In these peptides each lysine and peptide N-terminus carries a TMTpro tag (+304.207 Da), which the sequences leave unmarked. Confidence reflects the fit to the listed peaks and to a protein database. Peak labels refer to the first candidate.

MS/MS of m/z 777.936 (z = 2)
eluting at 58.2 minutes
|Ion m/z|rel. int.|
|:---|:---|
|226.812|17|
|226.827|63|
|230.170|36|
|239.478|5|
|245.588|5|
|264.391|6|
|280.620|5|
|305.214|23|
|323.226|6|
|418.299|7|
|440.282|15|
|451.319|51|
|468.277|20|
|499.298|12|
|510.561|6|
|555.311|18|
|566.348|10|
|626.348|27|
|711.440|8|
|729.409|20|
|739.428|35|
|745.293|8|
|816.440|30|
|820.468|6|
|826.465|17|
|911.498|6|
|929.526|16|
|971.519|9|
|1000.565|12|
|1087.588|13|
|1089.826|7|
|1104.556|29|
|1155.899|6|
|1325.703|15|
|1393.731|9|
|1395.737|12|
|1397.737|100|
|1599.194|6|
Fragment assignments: {"tag ion": 305.214, "a1": 440.282, "y1": 451.319, "b1": 468.277, "b2": 555.311, "y2": 566.348, "b3": 626.348, "a4": 711.440, "y3": 729.409, "b4": 739.428, "y4": 816.440, "b5": 826.465, "y5": 929.526, "b6-H2O": 971.519, "y6": 1000.565, "y7": 1087.588, "b7": 1104.556}
Best candidate: YSALSYDK [firm, 99%]
Share of listed intensity explained: 51% | Backbone bonds with an ion: 7 of 7 | Species: Bdellovibrio bacteriovorus | Measured neutral mass: 1553.857 Da

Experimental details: Sample species: Bdellovibrio bacteriovorus HD100. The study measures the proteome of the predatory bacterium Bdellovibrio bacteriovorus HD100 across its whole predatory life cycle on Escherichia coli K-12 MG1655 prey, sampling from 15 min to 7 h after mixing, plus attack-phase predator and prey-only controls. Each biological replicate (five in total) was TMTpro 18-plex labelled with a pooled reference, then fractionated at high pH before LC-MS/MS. The sample: strain: HD100 and K-12 MG1655; material: cell pellet; genotype: wild type; medium: Ca/HEPES buffer. enzyme=trypsin. Spectrometer: Orbitrap Fusion Lumos.